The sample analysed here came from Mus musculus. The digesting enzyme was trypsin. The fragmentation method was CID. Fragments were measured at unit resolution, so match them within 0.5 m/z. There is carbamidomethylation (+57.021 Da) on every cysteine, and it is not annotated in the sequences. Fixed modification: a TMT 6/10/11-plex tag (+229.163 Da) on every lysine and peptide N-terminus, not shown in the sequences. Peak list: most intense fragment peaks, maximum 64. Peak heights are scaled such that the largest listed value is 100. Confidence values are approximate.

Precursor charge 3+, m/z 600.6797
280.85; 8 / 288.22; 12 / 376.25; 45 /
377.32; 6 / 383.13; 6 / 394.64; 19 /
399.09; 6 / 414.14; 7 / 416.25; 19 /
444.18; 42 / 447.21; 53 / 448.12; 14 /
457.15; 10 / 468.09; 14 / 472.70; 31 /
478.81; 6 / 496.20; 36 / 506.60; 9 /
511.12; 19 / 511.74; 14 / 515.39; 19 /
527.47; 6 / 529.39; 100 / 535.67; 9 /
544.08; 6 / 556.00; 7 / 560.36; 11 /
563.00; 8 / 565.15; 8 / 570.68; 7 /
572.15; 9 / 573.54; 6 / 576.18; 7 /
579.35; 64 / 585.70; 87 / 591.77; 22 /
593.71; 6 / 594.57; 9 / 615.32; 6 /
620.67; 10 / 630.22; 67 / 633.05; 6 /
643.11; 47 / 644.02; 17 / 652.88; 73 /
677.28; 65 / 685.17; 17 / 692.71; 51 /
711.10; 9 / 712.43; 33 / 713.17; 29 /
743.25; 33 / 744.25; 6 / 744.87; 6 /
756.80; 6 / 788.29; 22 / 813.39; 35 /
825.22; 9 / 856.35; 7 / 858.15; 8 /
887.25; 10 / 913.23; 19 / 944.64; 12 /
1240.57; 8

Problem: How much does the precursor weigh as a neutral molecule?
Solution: Take the m/z, subtract 1.00728, multiply what remains by 3, and you get 1799.017 Da.

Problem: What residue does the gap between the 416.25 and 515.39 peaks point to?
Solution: The gap equals 99.14 and corresponds to valine (V), which has a residue mass of 99.07.

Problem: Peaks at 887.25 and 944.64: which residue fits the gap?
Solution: The residue matching the gap of 57.39 is glycine (G), residue mass 57.02.

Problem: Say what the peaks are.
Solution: 288.22 [y2]; 416.25 [y3]; 515.39 [y4]; 630.22 [y5]; 743.25 [y6]; 856.35 [y7]; 913.23 [y8]; 457.15 [y8++]; 506.60 [y9++]; 685.17 [y12++]; 788.29 [b5]; 394.64 [b5++]; 887.25 [b6]; 944.64 [b7]; 472.70 [b7++]; 529.39 [b8++]; 585.70 [b9++]; 643.11 [b10++]; 692.71 [b11++]; 756.80 [b12++]; 813.39 [b13++]; 399.09 [y3-NH3]; 414.14 [b2-H2O]; 594.57 [precursor-H2O+++]; 744.25 [y6 iso1]

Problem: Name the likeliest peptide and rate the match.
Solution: AMDQLVGLLDVQLR 99%

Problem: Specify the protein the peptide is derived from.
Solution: Adhesion G protein-coupled receptor L3 (Adgrl3, Q80TS3), residues 662 to 675.